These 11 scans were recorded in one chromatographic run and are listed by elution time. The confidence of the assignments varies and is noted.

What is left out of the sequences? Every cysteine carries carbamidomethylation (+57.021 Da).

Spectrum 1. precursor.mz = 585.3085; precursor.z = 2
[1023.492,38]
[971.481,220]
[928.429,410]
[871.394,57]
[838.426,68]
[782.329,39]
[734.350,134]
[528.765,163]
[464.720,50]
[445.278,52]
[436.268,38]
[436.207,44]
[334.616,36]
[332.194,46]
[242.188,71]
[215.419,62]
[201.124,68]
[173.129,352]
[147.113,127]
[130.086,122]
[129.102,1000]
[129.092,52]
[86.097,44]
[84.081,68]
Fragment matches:
- imm K-NH3, 84.081
- imm L/I, 86.097
- y1-H2O, 129.102
- y1-NH3, 130.086
- y1, 147.113
- b2, 242.188
- y3, 332.194
- y7 2+, 436.207
- b4, 436.268
- y4, 445.278
- y8 2+, 464.720
- y9 2+, 528.765
- y6, 734.350
- b7, 838.426
- y7, 871.394
- y8, 928.429
- b9, 1023.492
Peptide call: LKGHCQ[+0.9840]LGQK
Chance of being right: 0.99
Calculated monoisotopic mass: 1168.6023 Da | Source protein: Complement component C6 (C6, P13671) | Residues: 769-778 | Species: Homo sapiens

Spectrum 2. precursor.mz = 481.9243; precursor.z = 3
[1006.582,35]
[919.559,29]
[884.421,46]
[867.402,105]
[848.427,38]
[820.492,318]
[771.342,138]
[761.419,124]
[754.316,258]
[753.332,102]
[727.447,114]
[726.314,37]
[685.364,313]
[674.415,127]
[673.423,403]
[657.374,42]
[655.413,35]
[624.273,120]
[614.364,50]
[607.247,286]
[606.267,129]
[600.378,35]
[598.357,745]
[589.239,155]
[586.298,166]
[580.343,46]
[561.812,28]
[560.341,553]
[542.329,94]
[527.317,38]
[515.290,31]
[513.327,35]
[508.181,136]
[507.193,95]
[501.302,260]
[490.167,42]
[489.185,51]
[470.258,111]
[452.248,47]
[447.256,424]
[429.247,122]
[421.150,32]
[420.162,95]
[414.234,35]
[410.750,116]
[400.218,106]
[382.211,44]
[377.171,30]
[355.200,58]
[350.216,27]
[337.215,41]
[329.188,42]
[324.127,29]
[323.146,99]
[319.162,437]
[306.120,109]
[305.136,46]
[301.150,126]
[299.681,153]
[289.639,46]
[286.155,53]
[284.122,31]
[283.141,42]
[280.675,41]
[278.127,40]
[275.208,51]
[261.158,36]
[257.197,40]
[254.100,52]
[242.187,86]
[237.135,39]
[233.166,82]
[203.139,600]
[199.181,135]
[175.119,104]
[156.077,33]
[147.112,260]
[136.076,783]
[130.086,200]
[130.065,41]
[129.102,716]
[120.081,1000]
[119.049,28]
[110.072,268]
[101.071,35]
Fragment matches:
- a1, 101.071
- imm H, 110.072
- imm F, 120.081
- y1-H2O, 129.102
- y1-NH3, 130.086
- y1, 147.112
- FL-CO internal, 233.166
- IK internal, 242.187
- b5-H2O 2+, 254.100
- FL internal, 261.158
- y5 2+, 280.675
- y3-H2O, 301.150
- b3-H2O, 305.136
- b3-NH3, 306.120
- y3, 319.162
- b3, 323.146
- y6 2+, 337.215
- b7-H2O 2+, 377.171
- y7 2+, 410.750
- IKGD internal, 414.234
- b4-H2O, 420.162
- b4-NH3, 421.150
- y4-H2O, 429.247
- y4, 447.256
- b5-H2O, 507.193
- b5-NH3, 508.181
- y5-H2O, 542.329
- y5, 560.341
- b6-H2O, 606.267
- b6-NH3, 607.247
- b6, 624.273
- y6-H2O, 655.413
- y6, 673.423
- b7-H2O, 753.332
- b7-NH3, 754.316
- b7, 771.342
- y7, 820.492
- b8-NH3, 867.402
- b8, 884.421
- y8, 919.559
- y9, 1006.582
Peptide call: QGHN[+0.9840]SVFLIKGDK
Chance of being right: 0.98
Calculated monoisotopic mass: 1442.7518 Da | Source protein: Hemopexin (HPX, P02790) | Residues: 103-115 | Species: Homo sapiens

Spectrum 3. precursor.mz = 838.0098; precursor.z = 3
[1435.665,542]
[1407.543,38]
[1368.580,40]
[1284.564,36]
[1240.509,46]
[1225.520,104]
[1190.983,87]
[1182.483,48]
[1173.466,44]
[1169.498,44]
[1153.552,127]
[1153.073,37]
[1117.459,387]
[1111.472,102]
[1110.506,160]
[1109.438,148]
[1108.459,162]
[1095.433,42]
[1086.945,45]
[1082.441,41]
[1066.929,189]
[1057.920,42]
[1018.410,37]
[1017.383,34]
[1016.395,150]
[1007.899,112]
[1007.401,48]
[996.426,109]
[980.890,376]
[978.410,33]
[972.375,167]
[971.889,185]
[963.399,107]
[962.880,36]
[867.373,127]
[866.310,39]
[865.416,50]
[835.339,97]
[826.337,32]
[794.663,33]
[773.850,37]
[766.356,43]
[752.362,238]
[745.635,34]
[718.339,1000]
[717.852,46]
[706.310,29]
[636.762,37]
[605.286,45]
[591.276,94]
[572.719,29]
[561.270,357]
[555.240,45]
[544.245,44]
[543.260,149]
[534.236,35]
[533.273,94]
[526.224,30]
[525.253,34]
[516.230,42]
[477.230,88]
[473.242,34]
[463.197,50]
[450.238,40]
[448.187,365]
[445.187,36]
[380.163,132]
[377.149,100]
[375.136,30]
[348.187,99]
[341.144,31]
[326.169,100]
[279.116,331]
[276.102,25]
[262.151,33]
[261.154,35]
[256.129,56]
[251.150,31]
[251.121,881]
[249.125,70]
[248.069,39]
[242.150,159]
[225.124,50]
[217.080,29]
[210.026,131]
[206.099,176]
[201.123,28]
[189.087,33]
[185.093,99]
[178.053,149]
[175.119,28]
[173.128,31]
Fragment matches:
- ES-CO internal, 189.087
- ES internal, 217.080
- FT internal, 249.125
- a2, 251.121
- y2, 261.154
- b2, 279.116
- y3, 348.187
- b3, 380.163
- b4-H2O, 463.197
- y4, 477.230
- b5-H2O, 534.236
- y5, 605.286
- b11 2+, 636.762
- y6, 752.362
- y7, 867.373
- y16-H2O 2+, 971.889
- y16-NH3 2+, 972.375
- y8-H2O, 978.410
- y16 2+, 980.890
- y8, 996.426
- y17-H2O 2+, 1007.401
- y17-NH3 2+, 1007.899
- y17 2+, 1016.395
- b17 2+, 1018.410
- y18-H2O 2+, 1057.920
- y18 2+, 1066.929
- y19-H2O 2+, 1108.459
- y9, 1111.472
- y19 2+, 1117.459
- y20-NH3 2+, 1182.483
- y20 2+, 1190.983
- y10, 1240.509
- y11, 1368.580
Peptide call: MFTTAPDQVDKEDEDFQESNK plus a calcium ion in place of two protons (+37.947 Da), site not determined
Chance of being right: 0.90
Source protein: Ceruloplasmin (CP, P00450) | Residues: 599-619 | Species: Homo sapiens

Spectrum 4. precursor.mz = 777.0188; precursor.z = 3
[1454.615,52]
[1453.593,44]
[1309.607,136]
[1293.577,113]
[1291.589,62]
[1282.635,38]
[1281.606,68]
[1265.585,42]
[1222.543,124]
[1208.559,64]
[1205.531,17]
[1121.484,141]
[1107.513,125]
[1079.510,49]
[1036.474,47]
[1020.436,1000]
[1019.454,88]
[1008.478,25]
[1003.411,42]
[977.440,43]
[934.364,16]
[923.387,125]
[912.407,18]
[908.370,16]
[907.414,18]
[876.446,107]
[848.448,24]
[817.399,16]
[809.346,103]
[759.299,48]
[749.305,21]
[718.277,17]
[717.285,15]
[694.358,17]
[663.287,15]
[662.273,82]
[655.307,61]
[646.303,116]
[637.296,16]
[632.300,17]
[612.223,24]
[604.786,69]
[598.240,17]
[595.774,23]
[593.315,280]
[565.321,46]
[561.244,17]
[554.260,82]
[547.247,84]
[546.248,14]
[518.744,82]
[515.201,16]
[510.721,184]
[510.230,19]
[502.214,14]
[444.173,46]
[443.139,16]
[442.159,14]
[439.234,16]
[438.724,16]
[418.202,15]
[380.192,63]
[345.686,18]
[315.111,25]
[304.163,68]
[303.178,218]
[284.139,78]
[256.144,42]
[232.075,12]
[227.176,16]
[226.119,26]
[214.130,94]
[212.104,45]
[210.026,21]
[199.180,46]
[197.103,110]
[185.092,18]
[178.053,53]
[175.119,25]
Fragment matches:
- y1, 175.119
- b2-NH3, 197.103
- PN internal, 212.104
- b2, 214.130
- PQ internal, 226.119
- CA internal, 232.075
- PW-CO internal, 256.144
- PW internal, 284.139
- y2, 303.178
- b7 2+, 345.686
- PGPQ internal, 380.192
- y3, 418.202
- b8 2+, 438.724
- PWC internal, 444.173
- y8-NH3 2+, 502.214
- b9-NH3 2+, 510.230
- y8 2+, 510.721
- b9 2+, 518.744
- y4, 547.247
- b10 2+, 554.260
- y9 2+, 561.244
- a6, 565.321
- b6, 593.315
- b11-H2O 2+, 595.774
- b11 2+, 604.786
- b12-H2O 2+, 646.303
- b12 2+, 655.307
- y5, 662.273
- y6, 809.346
- a8, 848.448
- b8, 876.446
- y7, 923.387
- y8-NH3, 1003.411
- a9, 1008.478
- b9-NH3, 1019.454
- y8, 1020.436
- b9, 1036.474
- b10, 1107.513
- y9, 1121.484
- b11, 1208.559
- y10, 1222.543
- a12, 1281.606
- b12-H2O, 1291.589
- y11, 1293.577
- b12, 1309.607
- y12, 1453.593
Peptide call: GRPGPQPWCATTPNFDQ[+0.9840]DQR
Chance of being right: 0.95
Calculated monoisotopic mass: 2328.0342 Da | Source protein: Coagulation factor XII (F12, P00748) | Residues: 65-84 | Species: Homo sapiens

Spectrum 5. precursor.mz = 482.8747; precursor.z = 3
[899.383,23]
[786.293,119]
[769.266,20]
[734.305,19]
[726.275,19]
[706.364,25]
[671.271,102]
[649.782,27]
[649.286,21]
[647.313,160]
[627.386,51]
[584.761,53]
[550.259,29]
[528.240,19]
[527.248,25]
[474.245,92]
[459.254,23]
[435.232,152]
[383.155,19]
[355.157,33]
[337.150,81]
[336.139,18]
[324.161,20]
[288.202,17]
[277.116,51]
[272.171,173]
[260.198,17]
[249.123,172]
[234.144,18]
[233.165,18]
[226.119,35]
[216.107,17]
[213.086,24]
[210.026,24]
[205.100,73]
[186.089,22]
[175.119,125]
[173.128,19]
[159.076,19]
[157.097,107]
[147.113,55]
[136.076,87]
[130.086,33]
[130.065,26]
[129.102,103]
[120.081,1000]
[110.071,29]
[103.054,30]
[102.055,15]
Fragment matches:
- imm E, 102.055
- imm F, 120.081
- GV-CO internal, 129.102
- imm Y, 136.076
- GV internal, 157.097
- y1, 175.119
- PD internal, 213.086
- a2, 249.123
- y2, 272.171
- b2, 277.116
- y5 2+, 324.161
- y3, 435.232
- y9 2+, 528.240
- y4, 550.259
- y5, 647.313
- y6-NH3, 769.266
- y6, 786.293
- y7, 899.383
Peptide call: FEDGVLDPDYPR plus an aluminium ion in place of three protons (+23.958 Da), site not determined
Chance of being right: 0.90
Source protein: Vitronectin (VTN, P04004) | Residues: 230-241 | Species: Homo sapiens

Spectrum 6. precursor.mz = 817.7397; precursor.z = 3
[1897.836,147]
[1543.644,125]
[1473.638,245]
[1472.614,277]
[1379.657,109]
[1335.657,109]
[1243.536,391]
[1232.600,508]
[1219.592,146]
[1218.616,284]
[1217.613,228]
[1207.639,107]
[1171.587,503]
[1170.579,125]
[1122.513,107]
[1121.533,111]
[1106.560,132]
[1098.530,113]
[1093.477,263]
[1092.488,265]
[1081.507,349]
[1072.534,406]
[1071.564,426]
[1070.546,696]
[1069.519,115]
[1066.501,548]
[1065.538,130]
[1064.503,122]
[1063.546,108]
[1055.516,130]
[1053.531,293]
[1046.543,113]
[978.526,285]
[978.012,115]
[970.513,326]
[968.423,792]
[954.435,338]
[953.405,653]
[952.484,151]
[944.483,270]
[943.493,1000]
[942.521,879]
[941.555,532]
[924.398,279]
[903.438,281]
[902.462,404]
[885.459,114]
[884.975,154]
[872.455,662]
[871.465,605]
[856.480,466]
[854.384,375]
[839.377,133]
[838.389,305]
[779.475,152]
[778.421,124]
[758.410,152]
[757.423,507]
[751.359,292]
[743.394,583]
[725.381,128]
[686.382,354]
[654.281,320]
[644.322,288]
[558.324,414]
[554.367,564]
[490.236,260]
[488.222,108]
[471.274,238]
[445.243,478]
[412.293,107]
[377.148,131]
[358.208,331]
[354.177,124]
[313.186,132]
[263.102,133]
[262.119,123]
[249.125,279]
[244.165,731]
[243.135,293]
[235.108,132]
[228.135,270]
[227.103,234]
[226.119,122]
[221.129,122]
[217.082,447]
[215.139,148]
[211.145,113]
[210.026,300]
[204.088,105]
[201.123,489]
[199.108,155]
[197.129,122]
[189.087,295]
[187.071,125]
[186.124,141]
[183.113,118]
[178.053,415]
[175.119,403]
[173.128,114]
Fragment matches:
- b2, 187.071
- y2, 244.165
- AQL internal, 313.186
- y3, 358.208
- NFD internal, 377.148
- y4, 445.243
- y5, 558.324
- b6, 644.322
- y6, 686.382
- b7-H2O, 725.381
- b7, 743.394
- y7, 757.423
- b15-NH3 2+, 839.377
- b8, 856.480
- y8, 872.455
- a9, 942.521
- y9, 943.493
- b9, 970.513
- y10-NH3, 1055.516
- y10, 1072.534
- y11, 1219.592
- b11, 1232.600
- b12, 1379.657
Peptide call: GESKLEVLNFDFQ[+0.9840]AN[+0.9840]AQLSNPK
Chance of being right: 0.85
Also possible: GESKLEVLNFDFQAN[+0.9840]AQLSNPK picked at isotope +1 (prob. 0.10)
The extra dalton could be deamidation or an isotope peak.
Calculated monoisotopic mass: 2450.1965 Da | Source protein: Apolipoprotein B-100 (APOB, P04114) | Residues: 2797-2818 | Species: Homo sapiens

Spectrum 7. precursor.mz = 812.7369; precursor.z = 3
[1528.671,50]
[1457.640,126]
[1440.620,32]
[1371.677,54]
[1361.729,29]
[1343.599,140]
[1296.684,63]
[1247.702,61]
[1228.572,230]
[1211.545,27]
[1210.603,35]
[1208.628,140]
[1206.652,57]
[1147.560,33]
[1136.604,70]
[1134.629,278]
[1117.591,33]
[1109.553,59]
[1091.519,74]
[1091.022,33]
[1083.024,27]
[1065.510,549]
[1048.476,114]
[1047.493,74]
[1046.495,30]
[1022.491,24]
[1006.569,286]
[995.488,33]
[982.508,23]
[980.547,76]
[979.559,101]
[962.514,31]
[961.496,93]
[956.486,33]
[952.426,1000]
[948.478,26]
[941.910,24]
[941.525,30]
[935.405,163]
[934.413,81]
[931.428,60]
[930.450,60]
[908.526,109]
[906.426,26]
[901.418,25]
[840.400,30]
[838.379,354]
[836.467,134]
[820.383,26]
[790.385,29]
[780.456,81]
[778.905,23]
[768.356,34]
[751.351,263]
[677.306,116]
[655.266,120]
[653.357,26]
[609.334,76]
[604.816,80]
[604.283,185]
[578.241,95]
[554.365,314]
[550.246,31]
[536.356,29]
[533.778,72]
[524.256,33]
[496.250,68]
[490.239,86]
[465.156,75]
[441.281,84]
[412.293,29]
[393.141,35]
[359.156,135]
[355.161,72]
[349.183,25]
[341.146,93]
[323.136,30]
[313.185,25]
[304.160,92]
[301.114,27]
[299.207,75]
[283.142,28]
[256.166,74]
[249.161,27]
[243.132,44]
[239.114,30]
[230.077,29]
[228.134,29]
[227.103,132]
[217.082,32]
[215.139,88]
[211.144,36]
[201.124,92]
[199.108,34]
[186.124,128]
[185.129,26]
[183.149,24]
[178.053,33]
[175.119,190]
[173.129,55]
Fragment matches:
- y1, 175.119
- LP-CO internal, 183.149
- AL internal, 185.129
- GK internal, 186.124
- PQ[+0.9840]-CO internal, 199.108
- LP internal, 211.144
- PQ[+0.9840] internal, 227.103
- LN internal, 228.134
- ND internal, 230.077
- b3, 256.166
- LGK internal, 299.207
- AND internal, 301.114
- y2, 304.160
- b4, 313.185
- PQ[+0.9840]Q internal, 355.161
- NDY internal, 393.141
- LGKL internal, 412.293
- b5, 441.281
- y3, 490.239
- y8-H2O 2+, 524.256
- b6-H2O, 536.356
- b6, 554.365
- y4, 604.283
- b12 2+, 604.816
- PQ[+0.9840]QAND internal, 655.266
- y5, 751.351
- b8, 780.456
- y6, 838.379
- b9, 908.526
- y7-H2O, 934.413
- y7-NH3, 935.405
- y15 2+, 941.910
- y7, 952.426
- b10, 979.559
- y8-H2O, 1047.493
- y8-NH3, 1048.476
- y8, 1065.510
- y18 2+, 1091.022
- y18 2+ 13C, 1091.519
- y19 2+, 1147.560
- b12, 1208.628
- y9-NH3, 1211.545
- y9, 1228.572
- y10, 1343.599
- b13, 1371.677
- y11-NH3, 1440.620
- y11, 1457.640
- y12, 1528.671
Peptide call: AALGKLPQ[+0.9840]QANDYLNSFNWER
Chance of being right: 0.95
Calculated monoisotopic mass: 2435.1870 Da | Source protein: Apolipoprotein B-100 (APOB, P04114) | Residues: 2113-2133 | Species: Homo sapiens

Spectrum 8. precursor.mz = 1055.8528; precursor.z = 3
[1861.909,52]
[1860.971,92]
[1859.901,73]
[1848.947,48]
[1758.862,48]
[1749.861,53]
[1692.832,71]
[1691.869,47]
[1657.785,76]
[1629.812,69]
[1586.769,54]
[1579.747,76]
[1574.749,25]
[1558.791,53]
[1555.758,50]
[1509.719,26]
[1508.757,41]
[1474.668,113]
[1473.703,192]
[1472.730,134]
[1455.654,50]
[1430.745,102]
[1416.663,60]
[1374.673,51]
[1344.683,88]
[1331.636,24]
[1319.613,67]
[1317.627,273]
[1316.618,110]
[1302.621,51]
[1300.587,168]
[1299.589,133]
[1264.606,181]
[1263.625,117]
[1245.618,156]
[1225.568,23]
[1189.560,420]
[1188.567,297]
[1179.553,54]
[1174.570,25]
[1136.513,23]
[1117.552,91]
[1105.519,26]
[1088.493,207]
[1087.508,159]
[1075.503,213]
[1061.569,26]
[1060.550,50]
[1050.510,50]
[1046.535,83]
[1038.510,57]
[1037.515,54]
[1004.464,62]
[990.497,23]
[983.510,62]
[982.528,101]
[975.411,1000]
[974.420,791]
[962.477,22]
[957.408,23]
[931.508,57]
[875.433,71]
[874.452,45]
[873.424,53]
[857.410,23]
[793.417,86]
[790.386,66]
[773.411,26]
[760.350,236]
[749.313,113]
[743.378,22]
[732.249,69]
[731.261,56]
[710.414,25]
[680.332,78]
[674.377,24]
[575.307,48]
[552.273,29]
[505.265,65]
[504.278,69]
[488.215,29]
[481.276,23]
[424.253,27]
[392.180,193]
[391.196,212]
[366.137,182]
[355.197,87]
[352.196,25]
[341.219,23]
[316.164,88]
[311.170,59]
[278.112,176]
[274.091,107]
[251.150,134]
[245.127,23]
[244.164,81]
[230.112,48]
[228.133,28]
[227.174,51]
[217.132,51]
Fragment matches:
- y2, 244.164
- PFA internal, 316.164
- ALGV internal, 341.219
- y3-H2O, 355.197
- b3, 392.180
- b4, 505.265
- PQTCDE internal, 731.261
- y6, 749.313
- PEKEEF internal, 760.350
- b13 2+, 790.386
- b15 2+, 875.433
- y8-NH3, 957.408
- y8, 974.420
- y9, 1087.508
- b9, 1117.552
- y10, 1188.567
- y10 13C, 1189.560
- b10, 1264.606
- y11-H2O, 1299.589
- y11-NH3, 1300.587
- y12, 1416.663
- y13-H2O, 1455.654
- y13, 1473.703
- b12, 1508.757
- b13, 1579.747
- y14, 1586.769
- y15, 1657.785
- b14, 1692.832
- b15, 1749.861
- b16, 1848.947
Peptide call: YN[+0.9840]ILPEKEEFPFALGVQ[+0.9840]TLPQTCDEPK
Chance of being right: 0.30
Also possible: YN[+0.9840]ILPEKEEFPFALGVQTLPQ[+0.9840]TCDEPK (prob. 0.10)
Too few site-determining ions to place the modification firmly.

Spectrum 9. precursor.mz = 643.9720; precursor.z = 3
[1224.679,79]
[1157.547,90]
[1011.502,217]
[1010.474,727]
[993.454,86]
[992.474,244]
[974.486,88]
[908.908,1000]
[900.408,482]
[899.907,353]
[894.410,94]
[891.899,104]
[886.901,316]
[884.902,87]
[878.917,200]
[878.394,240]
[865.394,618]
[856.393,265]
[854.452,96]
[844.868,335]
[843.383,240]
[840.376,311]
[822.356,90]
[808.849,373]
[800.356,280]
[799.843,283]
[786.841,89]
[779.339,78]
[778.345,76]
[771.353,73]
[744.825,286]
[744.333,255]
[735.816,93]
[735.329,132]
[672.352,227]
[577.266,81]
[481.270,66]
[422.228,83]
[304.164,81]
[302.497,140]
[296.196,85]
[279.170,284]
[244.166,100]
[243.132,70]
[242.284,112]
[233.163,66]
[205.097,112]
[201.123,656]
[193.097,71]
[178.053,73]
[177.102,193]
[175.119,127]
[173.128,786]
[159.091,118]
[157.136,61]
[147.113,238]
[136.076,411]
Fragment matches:
- imm Y, 136.076
- y1, 147.113
- a2, 173.128
- b2, 201.123
- LE internal, 243.132
- b3-H2O, 296.196
- y4, 422.228
- y15 3+, 577.266
- y13-H2O 2+, 735.329
- y13-NH3 2+, 735.816
- y13 2+, 744.333
- y14-H2O 2+, 799.843
- y14 2+, 808.849
- y15-H2O 2+, 856.393
- y15 2+, 865.394
- y16-H2O 2+, 899.907
- y16-NH3 2+, 900.408
- y16 2+, 908.908
Peptide call: LSLESLTSYFSIESSTK with a calcium ion in place of two protons (+37.947 Da) (unlocalised)
Chance of being right: 0.25
Also possible: LSSSSKVCMEATGCTRR (prob. 0.10)
Another sequence also explains some of the peaks.

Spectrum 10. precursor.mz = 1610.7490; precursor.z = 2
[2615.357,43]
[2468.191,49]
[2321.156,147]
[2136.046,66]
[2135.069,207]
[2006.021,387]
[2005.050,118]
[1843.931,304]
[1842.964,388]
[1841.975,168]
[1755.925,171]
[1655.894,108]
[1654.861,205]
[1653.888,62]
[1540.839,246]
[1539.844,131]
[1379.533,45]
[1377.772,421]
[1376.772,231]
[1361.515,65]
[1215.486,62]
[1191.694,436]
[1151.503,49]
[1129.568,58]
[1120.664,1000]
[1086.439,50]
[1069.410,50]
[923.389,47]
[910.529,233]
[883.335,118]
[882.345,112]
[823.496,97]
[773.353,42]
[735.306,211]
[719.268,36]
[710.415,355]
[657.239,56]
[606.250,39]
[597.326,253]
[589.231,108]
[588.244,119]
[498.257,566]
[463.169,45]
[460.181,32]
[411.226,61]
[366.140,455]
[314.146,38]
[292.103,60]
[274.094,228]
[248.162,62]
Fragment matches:
- y2, 248.162
- ANQ internal, 314.146
- y3, 411.226
- b4-H2O, 460.181
- M[+15.9949]WE internal, 463.169
- y4, 498.257
- b5-H2O, 588.244
- b5-NH3, 589.231
- y5, 597.326
- b5, 606.250
- y6, 710.415
- b6-H2O, 735.306
- y7, 823.496
- b7-H2O, 882.345
- b7-NH3, 883.335
- y8, 910.529
- b8-NH3, 1069.410
- b8, 1086.439
- y10, 1120.664
- y11, 1191.694
- b9, 1215.486
- b10-NH3, 1361.515
- y13, 1377.772
- y14, 1540.839
- y15, 1654.861
- y16, 1755.925
- y17, 1842.964
- y18, 2006.021
- y19, 2135.069
- y20, 2321.156
- y21, 2468.191
Peptide call: EYANQFM[+15.9949]WEYSTNYGQ[+0.9840]APLSLLVSYTK
Chance of being right: 0.80
Also possible: EYANQFM[+15.9949]WEYSTN[+0.9840]YGQAPLSLLVSYTK (prob. 0.15)
Too few site-determining ions to place the modification firmly.
Source protein: Vitamin D-binding protein (GC, P02774) | Residues: 154-180 | Species: Homo sapiens

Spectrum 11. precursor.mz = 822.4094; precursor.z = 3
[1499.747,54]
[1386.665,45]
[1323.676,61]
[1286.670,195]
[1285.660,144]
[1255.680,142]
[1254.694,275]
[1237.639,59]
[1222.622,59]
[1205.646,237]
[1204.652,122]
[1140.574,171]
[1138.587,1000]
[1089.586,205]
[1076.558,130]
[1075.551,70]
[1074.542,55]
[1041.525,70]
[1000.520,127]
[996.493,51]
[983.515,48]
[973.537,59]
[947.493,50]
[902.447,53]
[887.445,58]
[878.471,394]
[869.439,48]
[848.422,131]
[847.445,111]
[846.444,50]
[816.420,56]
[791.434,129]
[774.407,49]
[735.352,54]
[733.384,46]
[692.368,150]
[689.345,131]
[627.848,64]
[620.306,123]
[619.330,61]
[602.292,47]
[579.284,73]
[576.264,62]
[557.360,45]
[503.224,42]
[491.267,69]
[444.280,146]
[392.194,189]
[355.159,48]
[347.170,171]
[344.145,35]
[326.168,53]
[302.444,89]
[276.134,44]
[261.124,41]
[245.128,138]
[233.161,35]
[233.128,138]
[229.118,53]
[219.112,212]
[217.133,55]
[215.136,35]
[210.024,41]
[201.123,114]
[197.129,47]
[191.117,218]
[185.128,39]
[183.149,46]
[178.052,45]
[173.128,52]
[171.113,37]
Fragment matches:
- a2, 191.117
- b2, 219.112
- b3, 347.170
- PFF internal, 392.194
- y5, 579.284
- PFFVE internal, 620.306
- y6, 692.368
- PFFVEL internal, 733.384
- y7-NH3, 774.407
- y7, 791.434
- y8, 878.471
- y9, 1041.525
- y10, 1138.587
- y12, 1386.665
- y13, 1499.747
Peptide call: AFQPFFVELTM[+15.9949]PYSVIRGEAF
Chance of being right: 0.99
Calculated monoisotopic mass: 2464.2137 Da | Source protein: Alpha-2-macroglobulin (A2M, P01023) | Residues: 788-808 | Species: Homo sapiens | Cleavage: one end was not made by the enzyme

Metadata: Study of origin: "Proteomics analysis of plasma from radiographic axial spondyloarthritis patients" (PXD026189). The specimen is from Homo sapiens. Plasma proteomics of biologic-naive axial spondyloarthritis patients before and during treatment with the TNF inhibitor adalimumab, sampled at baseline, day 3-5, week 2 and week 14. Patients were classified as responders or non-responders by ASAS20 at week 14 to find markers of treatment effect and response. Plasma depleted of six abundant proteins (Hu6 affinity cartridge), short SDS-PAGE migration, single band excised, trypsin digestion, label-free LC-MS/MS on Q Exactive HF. Recorded for this sample: material: depleted plasma; time: baseline; treatment: none (pre-treatment); clinical group: axial spondyloarthritis, responder. The peptides come from proteins digested with trypsin. Data acquired on Q Exactive HF.